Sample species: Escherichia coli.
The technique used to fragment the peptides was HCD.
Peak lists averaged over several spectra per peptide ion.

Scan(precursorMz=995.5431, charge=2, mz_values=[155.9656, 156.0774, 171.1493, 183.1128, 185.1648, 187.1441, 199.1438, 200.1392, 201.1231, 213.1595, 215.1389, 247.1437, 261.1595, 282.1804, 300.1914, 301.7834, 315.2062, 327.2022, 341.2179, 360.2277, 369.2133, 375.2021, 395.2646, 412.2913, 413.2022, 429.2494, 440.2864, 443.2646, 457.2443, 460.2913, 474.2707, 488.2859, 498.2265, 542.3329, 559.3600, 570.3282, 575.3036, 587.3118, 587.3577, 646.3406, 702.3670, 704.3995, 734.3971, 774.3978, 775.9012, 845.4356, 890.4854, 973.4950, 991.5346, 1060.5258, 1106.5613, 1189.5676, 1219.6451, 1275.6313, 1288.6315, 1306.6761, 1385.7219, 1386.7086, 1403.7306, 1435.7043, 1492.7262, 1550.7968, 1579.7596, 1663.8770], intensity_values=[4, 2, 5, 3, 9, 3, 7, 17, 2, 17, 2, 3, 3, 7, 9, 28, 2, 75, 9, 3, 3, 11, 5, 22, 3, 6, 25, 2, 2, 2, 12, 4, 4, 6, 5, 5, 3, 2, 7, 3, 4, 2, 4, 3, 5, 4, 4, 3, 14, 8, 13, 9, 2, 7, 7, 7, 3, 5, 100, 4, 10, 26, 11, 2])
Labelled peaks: {"183.11": "internal SI-H2O", "185.16": "a2", "201.12": "internal SI", "213.16": "b2", "261.16": "internal IF", "327.20": "b3", "341.22": "internal LNI", "375.20": "internal NIF", "412.29": "a4", "413.20": "internal PSID", "440.29": "b4", "488.29": "internal LNIF", "559.36": "a5", "570.33": "b5-NH3", "587.36": "b5", "702.37": "y14++", "734.40": "y7", "775.90": "y15++", "890.49": "y9", "991.53": "y10", "1106.56": "y11", "1219.65": "y12", "1306.68": "y13", "1385.72": "y14-H2O", "1386.71": "y14-NH3", "1403.73": "y14", "1550.80": "y15", "1663.88": "y16"}
Plausible peptides:
1) VLNIFPSIDTGVCAASVRK, 0.99
Molecular formula: C88H148N24O26S
Theoretical neutral mass: 1989.0717 Da
From protein: Thiol peroxidase (tpx, P0A862)
Protein's organism: Escherichia coli
Stretches of unproven order: V1-L2, G11-V12, C13-K19